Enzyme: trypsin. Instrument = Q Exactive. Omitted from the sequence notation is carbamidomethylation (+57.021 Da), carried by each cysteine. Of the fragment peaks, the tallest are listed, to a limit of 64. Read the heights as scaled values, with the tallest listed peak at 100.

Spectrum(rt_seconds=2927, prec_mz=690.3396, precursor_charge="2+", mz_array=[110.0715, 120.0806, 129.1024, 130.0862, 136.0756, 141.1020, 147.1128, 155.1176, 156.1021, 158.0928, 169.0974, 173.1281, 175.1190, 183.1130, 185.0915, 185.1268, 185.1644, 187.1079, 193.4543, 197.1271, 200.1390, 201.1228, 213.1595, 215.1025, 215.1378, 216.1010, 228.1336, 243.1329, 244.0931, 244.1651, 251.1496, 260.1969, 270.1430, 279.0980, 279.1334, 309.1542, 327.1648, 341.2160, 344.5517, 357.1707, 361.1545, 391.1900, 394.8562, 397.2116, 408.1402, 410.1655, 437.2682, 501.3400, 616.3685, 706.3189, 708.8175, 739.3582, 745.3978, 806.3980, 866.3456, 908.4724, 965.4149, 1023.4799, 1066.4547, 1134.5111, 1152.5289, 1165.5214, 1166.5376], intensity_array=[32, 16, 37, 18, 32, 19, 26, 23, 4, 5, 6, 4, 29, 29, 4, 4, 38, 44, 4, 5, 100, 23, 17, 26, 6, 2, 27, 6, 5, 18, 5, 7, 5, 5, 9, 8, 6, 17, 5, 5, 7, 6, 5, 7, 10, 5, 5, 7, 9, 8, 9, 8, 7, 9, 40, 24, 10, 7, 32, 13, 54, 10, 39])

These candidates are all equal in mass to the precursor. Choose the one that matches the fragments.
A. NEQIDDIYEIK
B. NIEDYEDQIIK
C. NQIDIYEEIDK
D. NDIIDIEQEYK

(B)

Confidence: 99%
Peaks accounted for:
129.1024 y1-H2O
130.0862 y1-NH3
136.0756 Imm-Y
147.1128 y1
200.1390 a2
228.1336 b2
260.1969 y2
357.1707 b3
408.1402 int. EDY
501.3400 y4
616.3685 y5
745.3978 y6
908.4724 y7
1023.4799 y8
1134.5111 y9-H2O
1152.5289 y9